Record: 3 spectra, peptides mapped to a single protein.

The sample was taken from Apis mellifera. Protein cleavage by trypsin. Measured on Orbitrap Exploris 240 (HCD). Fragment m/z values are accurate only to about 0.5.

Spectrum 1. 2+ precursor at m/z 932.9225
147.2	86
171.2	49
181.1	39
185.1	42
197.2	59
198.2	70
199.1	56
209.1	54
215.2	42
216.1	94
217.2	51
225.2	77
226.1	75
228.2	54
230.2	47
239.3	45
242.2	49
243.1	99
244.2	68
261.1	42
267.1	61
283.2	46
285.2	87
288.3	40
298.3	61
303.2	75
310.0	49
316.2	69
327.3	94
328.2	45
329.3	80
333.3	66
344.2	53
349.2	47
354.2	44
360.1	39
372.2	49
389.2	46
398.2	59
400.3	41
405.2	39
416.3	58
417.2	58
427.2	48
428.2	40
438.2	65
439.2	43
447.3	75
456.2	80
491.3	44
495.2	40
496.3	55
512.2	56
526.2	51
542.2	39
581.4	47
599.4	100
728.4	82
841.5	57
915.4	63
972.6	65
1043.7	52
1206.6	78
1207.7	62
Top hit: QNTEGEYAMLEHESVK
Probability correct: 99%
Ions assigned:
147.2	y1
215.2	a2
225.2	b2-H2O
228.2	y2-H2O
243.1	b2
316.2	a3
333.3	y3
344.2	b3
599.4	y5
728.4	y6
841.5	y7
972.6	y8
1043.7	y9
1206.6	y10
1207.7	y10 iso1

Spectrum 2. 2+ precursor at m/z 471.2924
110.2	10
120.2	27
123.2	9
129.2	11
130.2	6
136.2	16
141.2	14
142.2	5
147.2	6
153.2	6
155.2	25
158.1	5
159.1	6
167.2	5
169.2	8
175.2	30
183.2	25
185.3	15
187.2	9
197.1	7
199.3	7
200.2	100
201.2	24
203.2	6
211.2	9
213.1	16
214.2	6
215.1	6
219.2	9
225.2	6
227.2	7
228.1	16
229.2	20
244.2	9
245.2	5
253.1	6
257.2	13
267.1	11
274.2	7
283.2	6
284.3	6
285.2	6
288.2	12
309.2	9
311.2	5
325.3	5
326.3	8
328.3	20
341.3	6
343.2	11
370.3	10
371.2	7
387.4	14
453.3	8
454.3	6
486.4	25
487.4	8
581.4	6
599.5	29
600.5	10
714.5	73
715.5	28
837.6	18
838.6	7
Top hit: NIDIVIVR
Probability correct: 99%
Ions assigned:
158.1	y1-NH3
175.2	y1
200.2	a2
211.2	b2-NH3
228.1	b2
257.2	y2-NH3
274.2	y2
325.3	b3-H2O
326.3	b3-NH3
343.2	b3
370.3	y3-NH3
387.4	y3
486.4	y4
487.4	y4 iso1
599.5	y5
600.5	y5 iso1
714.5	y6
715.5	y6 iso1

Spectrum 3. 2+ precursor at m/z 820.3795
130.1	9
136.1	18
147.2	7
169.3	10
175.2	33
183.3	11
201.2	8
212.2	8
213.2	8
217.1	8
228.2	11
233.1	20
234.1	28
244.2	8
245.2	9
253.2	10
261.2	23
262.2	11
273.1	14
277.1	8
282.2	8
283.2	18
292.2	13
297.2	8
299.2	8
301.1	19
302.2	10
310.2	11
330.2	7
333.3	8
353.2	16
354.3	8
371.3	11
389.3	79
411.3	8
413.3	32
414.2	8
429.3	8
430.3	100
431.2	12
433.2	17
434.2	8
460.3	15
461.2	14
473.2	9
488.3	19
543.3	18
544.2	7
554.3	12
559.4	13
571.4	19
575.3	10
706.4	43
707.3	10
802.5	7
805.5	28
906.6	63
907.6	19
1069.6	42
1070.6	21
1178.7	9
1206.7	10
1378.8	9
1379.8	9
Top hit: NFGDHYTVFEPGTR
Probability correct: 99%
Ions assigned:
136.1	imm(Y)
175.2	y1
234.1	a2
244.2	b2-H2O
245.2	b2-NH3
262.2	b2
301.1	b3-H2O
333.3	y3
413.3	y4-NH3
414.2	y4-NH3 iso1
430.3	y4
431.2	y4 iso1
434.2	b4
543.3	a5
554.3	b5-NH3
559.4	y5
571.4	b5
706.4	y6
707.3	y6 iso1
805.5	y7
906.6	y8
907.6	y8 iso1
1069.6	y9
1070.6	y9 iso1
1206.7	y10
1378.8	y12
1379.8	y12 iso1

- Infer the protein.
  Isocitrate dehydrogenase [NAD] subunit gamma, mitochondrial (410396, A0A7M7R6P0).

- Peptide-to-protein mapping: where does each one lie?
  NIDIVIVR (157-164), QNTEGEYAMLEHESVK (165-180), NFGDHYTVFEPGTR (295-308).

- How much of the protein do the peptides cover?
  10% (38 of 384 residues).